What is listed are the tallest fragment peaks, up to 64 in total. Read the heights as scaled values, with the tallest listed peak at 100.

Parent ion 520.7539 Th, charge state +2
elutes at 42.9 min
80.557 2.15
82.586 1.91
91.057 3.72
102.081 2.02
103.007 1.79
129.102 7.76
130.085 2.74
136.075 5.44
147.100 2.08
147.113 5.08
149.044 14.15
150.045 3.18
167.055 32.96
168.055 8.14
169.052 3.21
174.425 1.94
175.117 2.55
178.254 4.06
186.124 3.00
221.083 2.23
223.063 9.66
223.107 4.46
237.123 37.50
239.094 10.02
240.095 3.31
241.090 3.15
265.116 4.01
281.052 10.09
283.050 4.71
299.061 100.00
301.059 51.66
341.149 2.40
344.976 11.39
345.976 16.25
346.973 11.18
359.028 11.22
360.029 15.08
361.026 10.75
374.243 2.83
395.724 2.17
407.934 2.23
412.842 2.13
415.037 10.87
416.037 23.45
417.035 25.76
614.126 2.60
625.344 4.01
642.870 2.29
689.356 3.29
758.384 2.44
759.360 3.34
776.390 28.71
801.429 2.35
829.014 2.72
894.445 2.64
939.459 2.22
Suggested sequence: TYSNNSNLK, 99%
Modifications: none | Formula: C43H69N13O17 | Theoretical neutral mass: 1039.4934 Da | Explained intensity: 19% | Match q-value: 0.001
Annotation:
- 147.113: y(1)
- 374.243: y(3)
- 689.356: y(6)
- 776.390: y(7)
- 939.459: y(8)
- 265.116: b(2)
- 129.102: y(1)-H2O
- 130.085: y(1)-NH3
- 758.384: y(7)-H2O
- 759.360: y(7)-NH3
- 237.123: a(2)
- 136.075: immonium Y

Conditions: Experimental condition: organism: Saccharomyces cerevisiae. Proteolytic enzyme: trypsin. The data were collected using HCD fragmentation.